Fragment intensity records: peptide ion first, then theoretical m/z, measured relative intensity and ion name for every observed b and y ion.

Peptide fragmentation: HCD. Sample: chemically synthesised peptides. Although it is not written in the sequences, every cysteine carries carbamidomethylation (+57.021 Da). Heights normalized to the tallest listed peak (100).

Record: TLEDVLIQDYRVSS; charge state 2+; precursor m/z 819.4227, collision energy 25
1. (193.082,7%) y2
2. (215.139,43%) b2
3. (292.150,6%) y3
4. (344.182,14%) b3
5. (448.251,19%) y4
6. (459.209,39%) b4
7. (558.277,48%) b5
8. (611.315,31%) y5
9. (671.361,53%) b6
10. (673.851,24%) b11(2+)
11. (712.357,5%) y12(2+)
12. (723.385,11%) b12(2+)
13. (726.342,41%) y6
14. (766.901,7%) b13(2+)
15. (784.445,23%) b7
16. (854.400,100%) y7
17. (912.504,5%) b8
18. (967.484,97%) y8
19. (1027.531,5%) b9
20. (1080.568,94%) y9
21. (1179.637,15%) y10
22. (1190.594,3%) b10
23. (1294.664,21%) y11
24. (1346.695,9%) b11
25. (1423.706,23%) y12
26. (1445.763,4%) b12

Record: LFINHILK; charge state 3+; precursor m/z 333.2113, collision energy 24
1. (147.113,100%) y1
2. (260.197,39%) y2
3. (261.160,39%) b2
4. (312.695,15%) y5(2+)
5. (369.237,42%) y6(2+)
6. (373.281,17%) y3
7. (442.771,20%) y7(2+)
8. (510.340,20%) y4
9. (624.383,95%) y5
10. (737.467,14%) y6

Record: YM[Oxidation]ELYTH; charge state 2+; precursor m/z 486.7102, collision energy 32
1. (156.077,100%) y1
2. (257.124,57%) y2
3. (311.106,20%) b2
4. (405.179,4%) y6(2+)
5. (420.188,32%) y3
6. (440.149,13%) b3
7. (533.272,19%) y4
8. (553.233,5%) b4
9. (662.314,43%) y5
10. (809.350,24%) y6

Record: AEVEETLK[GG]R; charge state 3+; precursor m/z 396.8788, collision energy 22
1. (175.119,18%) y1
2. (201.087,100%) b2
3. (265.674,6%) y3(2+)
4. (300.155,8%) b3
5. (316.198,7%) y4(2+)
6. (380.719,8%) y5(2+)
7. (417.257,43%) y2
8. (429.198,5%) b4
9. (445.241,18%) y6(2+)
10. (494.775,95%) y7(2+)
11. (530.341,28%) y3
12. (558.241,4%) b5
13. (559.296,10%) y8(2+)
14. (631.389,39%) y4
15. (659.288,6%) b6
16. (760.431,77%) y5
17. (889.474,31%) y6

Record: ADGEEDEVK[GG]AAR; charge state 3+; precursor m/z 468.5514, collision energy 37
1. (175.119,40%) y1
2. (187.071,75%) b2
3. (244.093,8%) b3
4. (246.156,34%) y2
5. (280.169,5%) y4(2+)
6. (317.193,100%) y3
7. (329.703,6%) y5(2+)
8. (373.135,3%) b4
9. (451.738,2%) y7(2+)
10. (502.178,1%) b5
11. (559.331,97%) y4
12. (617.205,2%) b6
13. (658.399,43%) y5
14. (787.442,31%) y6
15. (902.469,41%) y7
16. (1031.512,24%) y8
17. (1160.554,1%) y9

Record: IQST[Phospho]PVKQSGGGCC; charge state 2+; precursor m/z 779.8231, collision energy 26
1. (179.048,79%) y1
2. (242.150,75%) b2
3. (329.182,16%) b3
4. (339.079,55%) y2
5. (396.101,13%) y3
6. (453.122,27%) y4
7. (510.144,33%) y5
8. (597.176,29%) y6
9. (706.317,16%) b6
10. (725.234,24%) y7
11. (834.412,14%) b7
12. (853.329,47%) y8
13. (1049.450,100%) y10
14. (1220.567,37%) b12
15. (1317.496,45%) y12
16. (1380.598,35%) b13

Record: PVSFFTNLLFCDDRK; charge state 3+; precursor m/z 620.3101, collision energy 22
1. (197.128,22%) b2
2. (420.687,4%) y6(2+)
3. (693.298,4%) y5
4. (714.851,9%) y11(2+)
5. (788.385,13%) y12(2+)
6. (793.388,4%) b7
7. (831.901,100%) y13(2+)
8. (840.367,13%) y6
9. (881.435,13%) y14(2+)

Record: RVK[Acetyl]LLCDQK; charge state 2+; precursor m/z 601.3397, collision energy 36
1. (147.113,15%) y1
2. (256.177,2%) b2
3. (270.187,2%) b4(2+)
4. (275.171,13%) y2
5. (326.729,3%) b5(2+)
6. (390.198,4%) y3
7. (426.282,12%) b3
8. (539.366,30%) b4
9. (550.229,5%) y4
10. (652.450,39%) b5
11. (663.313,3%) y5
12. (776.397,1%) y6
13. (812.481,14%) b6
14. (927.508,100%) b7
15. (1055.567,11%) b8

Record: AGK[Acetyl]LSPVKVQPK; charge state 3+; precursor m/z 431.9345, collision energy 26
1. (129.066,12%) b2
2. (147.113,2%) y1
3. (244.166,19%) y2
4. (299.171,30%) b3
5. (300.197,2%) y5(2+)
6. (372.224,3%) y3
7. (398.258,51%) y7(2+)
8. (412.255,4%) b4
9. (441.774,41%) y8(2+)
10. (471.293,11%) y4
11. (498.316,53%) y9(2+)
12. (499.287,5%) b5
13. (583.369,45%) y10(2+)
14. (596.340,2%) b6
15. (599.388,19%) y5
16. (611.880,100%) y11(2+)
17. (695.409,2%) b7
18. (698.456,5%) y6
19. (795.509,20%) y7
20. (882.541,16%) y8
21. (922.572,3%) b9
22. (995.625,7%) y9

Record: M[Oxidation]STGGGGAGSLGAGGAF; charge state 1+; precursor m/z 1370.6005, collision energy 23
1. (351.166,2%) y4
2. (422.203,3%) y5
3. (450.165,1%) b5
4. (479.225,14%) y6
5. (507.187,2%) b6
6. (564.208,3%) b7
7. (592.309,27%) y7
8. (635.245,21%) b8
9. (679.341,18%) y8
10. (692.267,20%) b9
11. (736.362,68%) y9
12. (779.299,34%) b10
13. (807.400,24%) y10
14. (864.421,39%) y11
15. (892.383,84%) b11
16. (921.442,34%) y12
17. (949.404,33%) b12
18. (978.464,25%) y13
19. (1020.441,91%) b13
20. (1035.485,51%) y14
21. (1077.463,37%) b14
22. (1134.484,28%) b15
23. (1136.533,34%) y15
24. (1205.521,100%) b16
25. (1223.565,5%) y16